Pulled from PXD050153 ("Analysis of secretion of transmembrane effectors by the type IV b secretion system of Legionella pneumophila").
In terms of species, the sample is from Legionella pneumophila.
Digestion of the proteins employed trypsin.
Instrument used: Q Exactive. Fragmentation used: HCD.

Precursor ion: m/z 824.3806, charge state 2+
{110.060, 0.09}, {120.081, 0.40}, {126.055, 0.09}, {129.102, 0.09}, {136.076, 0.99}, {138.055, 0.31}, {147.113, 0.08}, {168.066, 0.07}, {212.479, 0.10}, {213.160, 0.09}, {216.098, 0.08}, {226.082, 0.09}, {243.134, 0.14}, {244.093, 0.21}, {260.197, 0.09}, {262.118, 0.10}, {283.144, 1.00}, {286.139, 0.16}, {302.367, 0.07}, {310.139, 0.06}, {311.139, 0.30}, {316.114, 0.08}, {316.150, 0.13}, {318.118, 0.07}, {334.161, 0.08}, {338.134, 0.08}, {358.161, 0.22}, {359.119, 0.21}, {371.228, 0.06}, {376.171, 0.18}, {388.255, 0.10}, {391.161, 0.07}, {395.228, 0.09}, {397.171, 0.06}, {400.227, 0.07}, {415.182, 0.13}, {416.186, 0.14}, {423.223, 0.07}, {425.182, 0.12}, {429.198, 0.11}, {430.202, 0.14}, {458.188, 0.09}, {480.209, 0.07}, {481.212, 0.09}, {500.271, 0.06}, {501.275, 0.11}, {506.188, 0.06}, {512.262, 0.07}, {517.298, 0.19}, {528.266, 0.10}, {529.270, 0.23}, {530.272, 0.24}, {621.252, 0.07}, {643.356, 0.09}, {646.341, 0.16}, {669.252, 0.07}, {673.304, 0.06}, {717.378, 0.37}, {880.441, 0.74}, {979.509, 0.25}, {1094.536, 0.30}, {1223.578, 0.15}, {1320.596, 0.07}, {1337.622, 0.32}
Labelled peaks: imm(F) (120.081); y1-H2O (129.102); imm(Y) (136.076); y1 (147.113); int NE-CO (216.098); int NE-H2O (226.082); int NE (244.093); y2 (260.197); int FN (262.118); a2 (283.144); b2 (311.139); int NED (359.119); y3-NH3 (371.228); y3 (388.255); int FNE (391.161); b3 (425.182); int NEDV (458.188); y4-NH3 (500.271); int FNED (506.188); y4 (517.298); y5 (646.341); b5 (669.252); y6 (717.378); y7 (880.441); y8 (979.509); y9 (1094.536); y10 (1223.578); y11-NH3 (1320.596); y11 (1337.622)
First choice: YFNEDVYAEEQLK [99%]
Mods: none
Chemical formula: C75H106N16O26
Theoretical neutral mass: 1646.7464 Da
Precursor mass error: +0.1 ppm
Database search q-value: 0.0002
Protein's organism: Legionella pneumophila